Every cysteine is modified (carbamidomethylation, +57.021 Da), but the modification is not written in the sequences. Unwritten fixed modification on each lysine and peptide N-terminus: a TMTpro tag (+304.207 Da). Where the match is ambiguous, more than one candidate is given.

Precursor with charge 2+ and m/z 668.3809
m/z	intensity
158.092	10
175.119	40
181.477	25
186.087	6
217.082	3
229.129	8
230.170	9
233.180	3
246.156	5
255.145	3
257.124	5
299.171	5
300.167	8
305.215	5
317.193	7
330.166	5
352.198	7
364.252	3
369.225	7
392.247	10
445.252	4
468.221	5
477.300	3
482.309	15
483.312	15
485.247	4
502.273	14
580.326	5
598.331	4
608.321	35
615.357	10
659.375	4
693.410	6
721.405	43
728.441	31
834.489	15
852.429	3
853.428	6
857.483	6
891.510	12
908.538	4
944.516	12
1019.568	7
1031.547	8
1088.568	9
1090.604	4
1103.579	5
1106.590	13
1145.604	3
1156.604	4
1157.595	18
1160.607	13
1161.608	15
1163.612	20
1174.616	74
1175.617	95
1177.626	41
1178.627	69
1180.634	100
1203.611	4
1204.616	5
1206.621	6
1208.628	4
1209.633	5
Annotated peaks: y1 at 175.119; y2 at 246.156; y3 at 317.193; y4 at 445.252; y5 at 502.273; y6 at 615.357; y7 at 728.441; y8 at 857.483; y9 at 944.516; b1 at 392.247; b3 at 608.321; b4 at 721.405; b5 at 834.489; b6 at 891.510; b7 at 1019.568; b8 at 1090.604; y1-NH3 at 158.092; y2-NH3 at 229.129; y3-NH3 at 300.167; y5-NH3 at 485.247; y6-NH3 at 598.331; a1 at 364.252; a3 at 580.326; a4 at 693.410; parent-H2O++ at 659.375; internal-GQA at 257.124; internal-LGQ at 299.171; internal-SEL at 330.166; intact tag at 305.215
ID: SSELLGQAAR
Chance of being right: 99%
Chemical formula: C50[13C]7H99N15[15N]2O19
Calculated monoisotopic mass: 1334.7479 Da
Explained intensity: 34%
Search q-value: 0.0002
Measured neutral mass: 1334.747 Da
Residues whose order the peaks leave open: none

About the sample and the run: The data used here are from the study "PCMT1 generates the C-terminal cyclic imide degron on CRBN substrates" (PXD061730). The study's record names Homo sapiens and Mus musculus. Experimental condition: run type: fraction series; material: hippocampus; tmt channels: wild type and Crbn knockout mice (4 each); fraction: 4. The proteins underwent trypsin digestion. Instrument used: Orbitrap Eclipse. Fragmentation used: HCD.